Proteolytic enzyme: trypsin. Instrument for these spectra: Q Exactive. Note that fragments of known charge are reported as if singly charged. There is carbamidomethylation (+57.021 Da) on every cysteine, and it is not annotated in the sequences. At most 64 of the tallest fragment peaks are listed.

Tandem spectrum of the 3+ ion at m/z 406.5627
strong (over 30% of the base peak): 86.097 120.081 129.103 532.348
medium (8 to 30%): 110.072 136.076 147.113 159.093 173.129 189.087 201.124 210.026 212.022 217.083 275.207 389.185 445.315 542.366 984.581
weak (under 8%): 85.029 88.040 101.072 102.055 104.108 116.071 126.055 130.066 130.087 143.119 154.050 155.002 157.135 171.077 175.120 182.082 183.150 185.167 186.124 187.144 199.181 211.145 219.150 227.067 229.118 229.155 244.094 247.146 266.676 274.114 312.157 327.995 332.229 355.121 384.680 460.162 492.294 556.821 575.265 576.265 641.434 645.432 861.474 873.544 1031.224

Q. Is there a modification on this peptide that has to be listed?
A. No.

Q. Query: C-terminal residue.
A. Residue: lysine (K).

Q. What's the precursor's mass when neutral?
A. 1216.666 Da, found by subtracting 1.00728 from the m/z and multiplying the difference by 3.

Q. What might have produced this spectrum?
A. SEQDLLSGIKK, probability 99%

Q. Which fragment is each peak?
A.
86.097,imm. L/I
88.040,imm. D
101.072,imm. Q
102.055,imm. E
129.103,y1-H2O
130.087,y1-NH3
147.113,y1
173.129,int(LS-CO)
189.087,a2
201.124,int(LS)
217.083,b2
229.118,int(DL)
244.094,int(QD)
266.676,y5++
275.207,y2
445.315,y4
532.348,y5
556.821,y10-H2O++
645.432,y6
873.544,y8
984.581,y9-NH3

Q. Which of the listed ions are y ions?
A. y1, y2, y4, y5, y6 and y8.

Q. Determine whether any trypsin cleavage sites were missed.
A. No cut occurred after K10, so the count is 1.

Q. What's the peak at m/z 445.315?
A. m/z 445.315 corresponds to y4, i.e. the last 4 residues (GIKK), charge 1+.